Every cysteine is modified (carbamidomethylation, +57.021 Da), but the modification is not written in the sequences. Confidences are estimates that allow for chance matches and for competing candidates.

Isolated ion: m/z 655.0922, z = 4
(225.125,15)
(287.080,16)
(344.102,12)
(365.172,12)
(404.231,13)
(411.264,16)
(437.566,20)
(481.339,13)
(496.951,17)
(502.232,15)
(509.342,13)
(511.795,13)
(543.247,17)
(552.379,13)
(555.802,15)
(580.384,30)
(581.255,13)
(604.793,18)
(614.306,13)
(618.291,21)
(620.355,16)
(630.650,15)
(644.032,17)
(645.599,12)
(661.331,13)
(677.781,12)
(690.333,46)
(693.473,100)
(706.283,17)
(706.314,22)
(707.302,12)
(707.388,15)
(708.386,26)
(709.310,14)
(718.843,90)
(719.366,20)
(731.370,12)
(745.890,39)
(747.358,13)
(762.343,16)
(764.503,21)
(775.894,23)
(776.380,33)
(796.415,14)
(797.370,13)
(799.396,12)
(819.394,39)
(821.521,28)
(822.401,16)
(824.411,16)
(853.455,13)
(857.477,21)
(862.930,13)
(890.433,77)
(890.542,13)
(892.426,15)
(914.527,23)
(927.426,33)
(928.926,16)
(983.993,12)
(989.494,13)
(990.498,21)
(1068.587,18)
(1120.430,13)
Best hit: KPIVAAIAGSCLGGGFEVALACHYR [0.99]
Theoretical neutral mass: 2616.3305 Da; Precursor error: +3.5 ppm; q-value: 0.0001; Precursor neutral mass: 2616.340 Da; Order not fixed by the main ion series: K1-A5, S10-C11, G14-E17, A21-R25
Assignments: 706.31 [y5]; 819.39 [y6]; 890.43 [y7]; 989.49 [y8]; 690.33 [y12++]; 718.84 [y13++]; 927.43 [y17++]; 509.34 [b5]; 580.38 [b6]; 693.47 [b7]; 764.50 [b8]; 821.52 [b9]; 411.26 [b9++]; 1068.59 [b11]; 890.54 [b10-H2O]

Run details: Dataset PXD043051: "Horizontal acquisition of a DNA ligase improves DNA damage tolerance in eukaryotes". Taxonomy: Adineta vaga. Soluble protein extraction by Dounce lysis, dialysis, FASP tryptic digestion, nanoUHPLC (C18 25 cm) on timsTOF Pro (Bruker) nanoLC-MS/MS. The protein sample was treated with trypsin for digestion. Measurements were performed with timsTOF Pro as the instrument.